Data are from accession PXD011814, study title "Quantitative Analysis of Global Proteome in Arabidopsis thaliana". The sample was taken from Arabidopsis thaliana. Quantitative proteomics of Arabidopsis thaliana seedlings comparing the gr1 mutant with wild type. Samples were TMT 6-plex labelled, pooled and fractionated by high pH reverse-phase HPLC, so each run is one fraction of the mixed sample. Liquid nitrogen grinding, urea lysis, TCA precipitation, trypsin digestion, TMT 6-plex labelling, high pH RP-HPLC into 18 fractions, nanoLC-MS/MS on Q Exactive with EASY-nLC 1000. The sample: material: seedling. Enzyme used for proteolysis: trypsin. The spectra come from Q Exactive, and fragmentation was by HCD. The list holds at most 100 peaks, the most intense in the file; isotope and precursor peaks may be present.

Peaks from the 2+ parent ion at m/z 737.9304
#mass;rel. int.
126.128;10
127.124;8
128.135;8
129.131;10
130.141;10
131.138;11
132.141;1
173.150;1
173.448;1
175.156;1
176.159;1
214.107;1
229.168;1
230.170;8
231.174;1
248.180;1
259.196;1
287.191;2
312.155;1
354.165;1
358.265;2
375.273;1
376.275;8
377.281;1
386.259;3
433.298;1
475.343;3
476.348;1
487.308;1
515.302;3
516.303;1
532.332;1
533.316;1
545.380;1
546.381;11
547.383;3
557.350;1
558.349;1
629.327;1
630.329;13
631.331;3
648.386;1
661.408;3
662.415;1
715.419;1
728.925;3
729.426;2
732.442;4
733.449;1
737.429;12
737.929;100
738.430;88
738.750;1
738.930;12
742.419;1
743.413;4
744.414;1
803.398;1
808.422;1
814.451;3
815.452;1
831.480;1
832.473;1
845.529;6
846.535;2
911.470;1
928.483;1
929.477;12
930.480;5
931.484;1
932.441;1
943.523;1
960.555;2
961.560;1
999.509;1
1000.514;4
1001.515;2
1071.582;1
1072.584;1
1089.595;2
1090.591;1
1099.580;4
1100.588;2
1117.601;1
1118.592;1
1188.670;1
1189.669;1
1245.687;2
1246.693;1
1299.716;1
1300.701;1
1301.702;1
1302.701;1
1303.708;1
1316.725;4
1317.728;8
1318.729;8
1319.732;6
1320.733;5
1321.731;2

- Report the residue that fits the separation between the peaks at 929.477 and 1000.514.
  A difference of 71.037 is observed; it matches alanine (A), residue mass 71.037.

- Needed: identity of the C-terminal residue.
  Lysine, i.e. K.

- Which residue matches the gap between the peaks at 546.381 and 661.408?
  The gap is 115.027, which matches aspartate (D), residue mass 115.027.

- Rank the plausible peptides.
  {"[TMT6plex]-GVEDLADAVK[TMT6plex]": "secure"}

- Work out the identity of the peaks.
  126.128: reporter
127.124: reporter
128.135: reporter
129.131: reporter
130.141: reporter
131.138: reporter
132.141: reporter 13C
230.170: intact tag
231.174: intact tag 13C
259.196: a1
287.191: b1
358.265: a2
376.275: y1
377.281: y1 13C
386.259: b2
475.343: y2
476.348: y2 13C
487.308: a3
515.302: b3
516.303: b3 13C
546.381: y3
547.383: y3 13C
630.329: b4
631.331: b4 13C
661.408: y4
662.415: y4 13C
715.419: y5-NH3
728.925: precursor-H2O^2
729.426: precursor-H2O^2 13C
732.442: y5
733.449: y5 13C
737.929: precursor^2
738.430: precursor^2 13C
738.930: precursor^2 13C2
743.413: b5
744.414: b5 13C
814.451: b6
815.452: b6 13C
845.529: y6
846.535: y6 13C
911.470: b7-H2O
929.477: b7
930.480: b7 13C
931.484: b7 13C2
943.523: y7-NH3
960.555: y7
961.560: y7 13C
1000.514: b8
1001.515: b8 13C
1071.582: y8-H2O
1072.584: y8-H2O 13C
1089.595: y8
1090.591: y8 13C
1099.580: b9
1100.588: b9 13C
1188.670: y9
1189.669: y9 13C